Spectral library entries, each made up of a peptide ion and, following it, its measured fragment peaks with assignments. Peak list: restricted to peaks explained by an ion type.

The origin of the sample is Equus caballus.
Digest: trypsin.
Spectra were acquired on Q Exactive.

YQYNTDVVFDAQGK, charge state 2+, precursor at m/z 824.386
[130.086 2] [y1-NH3]
[136.076 100] [imm(Y)]
[147.113 3] [y1]
[200.103 2] [int(AQ)]
[204.135 10] [y2]
[216.098 4] [int(NT)]
[264.135 5] [a2]
[275.103 11] [b2-NH3]
[278.114 4] [int(YN)]
[292.129 29] [b2]
[314.182 4] [y3-H2O]
[315.166 6] [y3-NH3]
[316.151 3] [int(TDV)]
[331.125 2] [int(NTD)]
[332.193 6] [y3]
[334.140 3] [int(FDA)]
[362.172 2] [int(VFD)]
[403.230 13] [y4]
[430.194 3] [int(NTDV)]
[462.200 2] [int(FDAQ)]
[518.258 7] [y5]
[665.327 13] [y6]
[764.395 9] [y7]
[863.459 3] [y8]
[978.488 2] [y9]
[1079.536 3] [y10]
[1193.579 3] [y11]
[1356.635 3] [y12]
Estimated confidence: secure, 99%

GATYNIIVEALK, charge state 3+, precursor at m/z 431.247
[130.086 58] [y1-NH3]
[136.076 100] [imm(Y)]
[147.113 92] [y1]
[242.186 37] [y2-H2O]
[260.197 79] [y2]
[331.234 41] [y3]
[460.277 32] [y4]
[559.345 94] [y5]
[672.429 23] [y6]
Estimated confidence: secure, 99%

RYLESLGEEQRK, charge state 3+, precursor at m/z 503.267
[130.087 63] [y1-NH3]
[136.076 88] [imm(Y)]
[147.113 67] [y1]
[431.272 32] [y3]
[433.256 28] [b3]
[560.315 34] [y4]
[562.299 68] [b4]
[621.336 13] [a5]
[631.321 42] [b5-H2O]
[649.330 100] [b5]
[689.358 22] [y5]
[746.380 95] [y6]
Estimated confidence: secure, 99%

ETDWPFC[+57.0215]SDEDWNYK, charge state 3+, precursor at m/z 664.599
[130.086 13] [y1-NH3]
[133.043 33] [imm(C(cam))]
[136.076 24] [imm(Y)]
[147.113 19] [y1]
[159.092 100] [imm(W)]
[310.176 25] [y2]
[328.114 11] [b3-H2O]
[346.124 10] [b3]
[407.193 9] [y3-NH3]
[424.219 19] [y3]
[514.193 12] [b4-H2O]
[610.299 19] [y4]
[725.327 10] [y5]
[1056.432 9] [y8]
Estimated confidence: secure, 99%

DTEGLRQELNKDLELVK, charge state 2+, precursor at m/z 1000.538
[130.087 60] [y1-NH3]
[147.113 100] [y1]
[189.087 28] [a2]
[199.072 21] [b2-H2O]
[201.123 30] [int(DL-CO)]
[215.139 28] [int(EL-CO)]
[217.082 23] [b2]
[229.119 31] [int(DL)]
[243.134 65] [int(EL)]
[246.182 76] [y2]
[328.115 19] [b3-H2O]
[356.217 27] [int(LEL)]
[358.162 28] [int(DLE)]
[359.266 67] [y3]
[403.146 19] [b4]
[486.255 11] [int(KDLE)]
[488.308 27] [y4]
[601.393 59] [y5]
[672.333 35] [b6]
[716.416 25] [y6]
[800.387 18] [b7]
[929.433 59] [b8]
[1042.521 75] [b9]
[1156.561 77] [b10]
[1284.652 30] [b11]
[1399.684 62] [b12]
[1641.804 36] [b14]
Estimated confidence: secure, 99%